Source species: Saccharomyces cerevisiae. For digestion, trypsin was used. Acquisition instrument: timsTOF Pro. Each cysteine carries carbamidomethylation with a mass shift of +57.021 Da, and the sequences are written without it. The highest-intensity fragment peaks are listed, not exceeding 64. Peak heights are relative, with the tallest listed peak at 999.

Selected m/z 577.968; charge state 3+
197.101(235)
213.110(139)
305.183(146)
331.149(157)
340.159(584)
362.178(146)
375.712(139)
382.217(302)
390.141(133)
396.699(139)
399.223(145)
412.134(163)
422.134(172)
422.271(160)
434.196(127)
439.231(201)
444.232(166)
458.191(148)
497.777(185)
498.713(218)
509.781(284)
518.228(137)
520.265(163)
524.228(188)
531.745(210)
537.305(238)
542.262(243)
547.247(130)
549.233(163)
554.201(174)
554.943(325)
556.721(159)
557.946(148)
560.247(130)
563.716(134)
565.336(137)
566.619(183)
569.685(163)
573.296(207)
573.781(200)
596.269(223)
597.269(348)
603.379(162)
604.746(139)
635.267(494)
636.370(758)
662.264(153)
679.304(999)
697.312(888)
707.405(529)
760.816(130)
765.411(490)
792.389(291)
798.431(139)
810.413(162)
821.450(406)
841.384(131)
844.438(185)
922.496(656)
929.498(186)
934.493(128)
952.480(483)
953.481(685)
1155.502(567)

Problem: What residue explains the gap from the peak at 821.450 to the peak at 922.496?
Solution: The spacing comes out at 101.046. That corresponds to threonine (T), residue mass 101.048.

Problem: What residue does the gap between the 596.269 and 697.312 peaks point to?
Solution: Gap 101.043: threonine (T), residue mass 101.048.

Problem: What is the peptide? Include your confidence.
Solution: HLDETTITNAVDFKK
ID confidence: confident, 99%
Not ruled out: none in contention

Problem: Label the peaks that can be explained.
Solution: 340.159 (b_6-H2O 2+); 396.699 (b_7-H2O 2+); 422.271 (y_3); 509.781 (y_9-NH3 2+); 537.305 (y_4); 596.269 (b_5); 636.370 (y_5); 679.304 (b_6-H2O); 697.312 (b_6); 707.405 (y_6); 792.389 (b_7-H2O); 810.413 (b_7); 821.450 (y_7); 922.496 (y_8)

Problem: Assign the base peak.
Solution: m/z 679.304 is b_6-H2O: the first 6 residues (HLDETT), charge 1+ after loss of water.

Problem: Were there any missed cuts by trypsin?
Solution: Yes, 1; the enzyme did not cut after K14.

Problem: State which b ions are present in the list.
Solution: b5, b6 and b7.